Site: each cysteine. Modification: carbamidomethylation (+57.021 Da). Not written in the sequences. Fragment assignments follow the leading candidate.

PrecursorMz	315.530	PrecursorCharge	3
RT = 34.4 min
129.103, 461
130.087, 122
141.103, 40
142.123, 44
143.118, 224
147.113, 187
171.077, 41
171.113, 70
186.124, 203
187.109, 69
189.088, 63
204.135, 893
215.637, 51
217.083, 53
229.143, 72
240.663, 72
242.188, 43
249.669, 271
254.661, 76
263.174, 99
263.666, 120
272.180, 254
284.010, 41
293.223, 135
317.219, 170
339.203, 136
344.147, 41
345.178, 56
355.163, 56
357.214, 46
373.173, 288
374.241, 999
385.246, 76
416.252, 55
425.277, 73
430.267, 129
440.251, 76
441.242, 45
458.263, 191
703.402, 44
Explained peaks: 129.10 [y1-H2O]; 130.09 [y1-NH3]; 143.12 [internal LG-CO]; 147.11 [y1]; 171.11 [internal LG]; 186.12 [y2-H2O]; 187.11 [y2-NH3]; 189.09 [internal DT-CO]; 204.14 [y2]; 217.08 [internal DT]; 242.19 [b2]; 317.22 [y3]; 339.20 [b3-H2O]; 345.18 [internal KDT]; 357.21 [b3]; 374.24 [y4]; 385.25 [internal TLGL]; 416.25 [y8++]; 430.27 [a4]; 440.25 [b4-H2O]; 458.26 [b4]; 703.40 [y7]
Rank 1: LKDTLGLGK
ID confidence: tentative
Other candidates: LKDTLGIGK (tentative)
I/L variants: identical fragment masses.
Precursor neutral mass: 943.568 Da

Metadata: The analysed material came from Homo sapiens. Fragmentation was done with HCD.